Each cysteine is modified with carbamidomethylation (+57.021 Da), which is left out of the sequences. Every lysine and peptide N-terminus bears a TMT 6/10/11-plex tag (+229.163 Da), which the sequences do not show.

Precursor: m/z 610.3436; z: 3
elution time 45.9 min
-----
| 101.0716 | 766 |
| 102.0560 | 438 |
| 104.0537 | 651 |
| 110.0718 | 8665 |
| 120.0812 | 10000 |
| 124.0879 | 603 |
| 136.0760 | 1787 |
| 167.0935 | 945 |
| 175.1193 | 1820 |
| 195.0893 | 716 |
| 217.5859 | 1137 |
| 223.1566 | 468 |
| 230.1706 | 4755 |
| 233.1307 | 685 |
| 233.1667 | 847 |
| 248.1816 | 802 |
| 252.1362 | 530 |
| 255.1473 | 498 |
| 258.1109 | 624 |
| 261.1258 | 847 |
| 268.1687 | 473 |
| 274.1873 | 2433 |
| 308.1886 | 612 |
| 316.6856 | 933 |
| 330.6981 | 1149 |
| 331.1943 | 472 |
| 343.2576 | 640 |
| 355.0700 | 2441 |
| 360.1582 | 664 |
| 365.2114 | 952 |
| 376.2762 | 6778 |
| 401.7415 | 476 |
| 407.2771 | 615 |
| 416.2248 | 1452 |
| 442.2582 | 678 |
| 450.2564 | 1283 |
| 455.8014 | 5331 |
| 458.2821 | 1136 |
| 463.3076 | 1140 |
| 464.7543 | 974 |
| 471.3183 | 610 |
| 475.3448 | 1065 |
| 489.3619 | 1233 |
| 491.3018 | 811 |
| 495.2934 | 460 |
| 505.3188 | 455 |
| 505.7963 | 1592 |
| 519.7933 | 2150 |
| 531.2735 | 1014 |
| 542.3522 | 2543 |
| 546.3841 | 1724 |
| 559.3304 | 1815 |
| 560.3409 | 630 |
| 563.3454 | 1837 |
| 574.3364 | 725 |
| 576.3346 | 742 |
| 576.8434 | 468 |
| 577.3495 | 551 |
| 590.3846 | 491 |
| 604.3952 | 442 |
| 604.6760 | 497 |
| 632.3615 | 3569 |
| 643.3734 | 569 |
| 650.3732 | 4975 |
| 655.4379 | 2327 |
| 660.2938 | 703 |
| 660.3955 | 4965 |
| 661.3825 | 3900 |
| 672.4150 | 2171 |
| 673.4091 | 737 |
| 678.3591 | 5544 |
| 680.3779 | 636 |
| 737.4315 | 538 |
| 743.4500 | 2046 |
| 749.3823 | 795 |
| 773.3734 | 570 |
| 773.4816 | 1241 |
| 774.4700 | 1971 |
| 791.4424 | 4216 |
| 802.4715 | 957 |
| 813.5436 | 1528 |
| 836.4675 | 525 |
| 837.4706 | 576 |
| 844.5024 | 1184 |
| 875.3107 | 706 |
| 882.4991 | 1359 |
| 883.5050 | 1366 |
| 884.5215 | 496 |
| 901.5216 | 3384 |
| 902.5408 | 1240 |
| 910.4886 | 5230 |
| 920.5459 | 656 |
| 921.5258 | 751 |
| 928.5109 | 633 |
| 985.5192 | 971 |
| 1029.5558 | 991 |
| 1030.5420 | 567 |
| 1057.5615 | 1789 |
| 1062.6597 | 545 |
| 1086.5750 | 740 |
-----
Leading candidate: LDTLATGHLFQEVR, probability 0.99
Modified residues: only the fixed ones; Elemental formula: C79[13C]4H134N21[15N]O24; Precursor mass error: +2.4 ppm; Share of listed intensity explained: 40%; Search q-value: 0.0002; Protein's organism: Rattus norvegicus; Observed mass: 1828.009 Da
Assignments: 175.1193 (y1), 274.1873 (y2), 678.3591 (y5), 791.4424 (y6), 464.7543 (y7++), 985.5192 (y8), 1086.5750 (y9), 343.2576 (b1), 458.2821 (b2), 559.3304 (b3), 672.4150 (b4), 743.4500 (b5), 844.5024 (b6), 901.5216 (b7), 519.7933 (b8++), 576.3346 (b9++), 910.4886 (y7-H2O), 883.5050 (b7-H2O), 101.0716 (Q immonium), 102.0560 (E immonium), 110.0718 (H immonium), 120.0812 (F immonium), 230.1706 (cleaved tag)

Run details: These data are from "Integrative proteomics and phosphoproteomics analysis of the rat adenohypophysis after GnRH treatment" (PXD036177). The sample is from Rattus norvegicus. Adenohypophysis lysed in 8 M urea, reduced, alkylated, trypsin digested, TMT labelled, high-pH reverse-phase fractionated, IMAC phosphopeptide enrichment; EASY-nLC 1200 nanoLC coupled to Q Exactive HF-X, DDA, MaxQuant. Sample conditions: material: adenohypophysis; multiplexed conditions: negative control and GnRH (gonadorelin) treated. enzyme=trypsin. Fragmentation | HCD.